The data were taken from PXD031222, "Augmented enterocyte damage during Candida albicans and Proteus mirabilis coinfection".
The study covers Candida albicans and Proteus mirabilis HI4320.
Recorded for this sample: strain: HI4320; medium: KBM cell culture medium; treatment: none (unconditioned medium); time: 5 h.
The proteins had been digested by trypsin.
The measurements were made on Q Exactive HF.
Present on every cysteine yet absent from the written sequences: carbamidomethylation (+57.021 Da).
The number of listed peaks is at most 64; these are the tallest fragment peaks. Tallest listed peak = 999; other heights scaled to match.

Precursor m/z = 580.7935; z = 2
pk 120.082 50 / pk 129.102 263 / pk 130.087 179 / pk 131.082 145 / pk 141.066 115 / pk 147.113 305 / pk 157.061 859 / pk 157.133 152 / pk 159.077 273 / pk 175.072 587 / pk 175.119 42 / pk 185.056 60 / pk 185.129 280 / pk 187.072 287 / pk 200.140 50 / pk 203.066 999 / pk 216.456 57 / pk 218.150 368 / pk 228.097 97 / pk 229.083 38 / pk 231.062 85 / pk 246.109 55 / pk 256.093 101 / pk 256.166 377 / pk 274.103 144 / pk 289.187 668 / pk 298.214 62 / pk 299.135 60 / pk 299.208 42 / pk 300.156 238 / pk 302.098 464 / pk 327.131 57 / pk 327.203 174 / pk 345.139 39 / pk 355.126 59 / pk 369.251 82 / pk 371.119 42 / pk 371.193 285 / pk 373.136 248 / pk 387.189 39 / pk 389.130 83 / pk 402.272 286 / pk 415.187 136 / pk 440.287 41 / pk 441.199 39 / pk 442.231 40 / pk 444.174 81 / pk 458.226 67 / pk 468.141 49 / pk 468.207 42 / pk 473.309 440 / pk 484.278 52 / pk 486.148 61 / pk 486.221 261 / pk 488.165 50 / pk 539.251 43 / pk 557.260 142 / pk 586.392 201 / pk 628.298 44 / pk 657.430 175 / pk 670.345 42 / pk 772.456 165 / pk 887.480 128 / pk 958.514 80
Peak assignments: y1 +K 147.113, y2 +A 218.150, y3 +A 289.187, y4 +I 402.272, y5 +A 473.309, y6 +I 586.392, y7 +A 657.430, y8 +D 772.456, y9 +D 887.480, y10 +A 958.514, b2 +SD 203.066, b3 +A 274.103, b4 +D 389.130, y1-H2O 129.102, y1-NH3 130.087, y2-H2O 200.140, b2-H2O 185.056, b3-H2O 256.093, b4-H2O 371.119, b5-H2O 486.148, a2 175.072, a3 246.109, internal-AI-CO 157.133, internal-DA-CO 159.077, internal-AI 185.129, internal-DA 187.072, internal-DD 231.062, internal-AIA 256.166, internal-IAI 298.214, internal-DAI 300.156, internal-DAD 302.098, internal-AIAA 327.203, internal-AIAI 369.251, internal-DAIA 371.193, internal-ADDA 373.136
Best candidate: SDADDAIAIAAK
Conf.: firm
Calculated mass: 1159.5721 Da; Source protein: Protein HflC (hflC, B4F269); Taxon: Proteus mirabilis; Precursor neutral mass: 1159.572 Da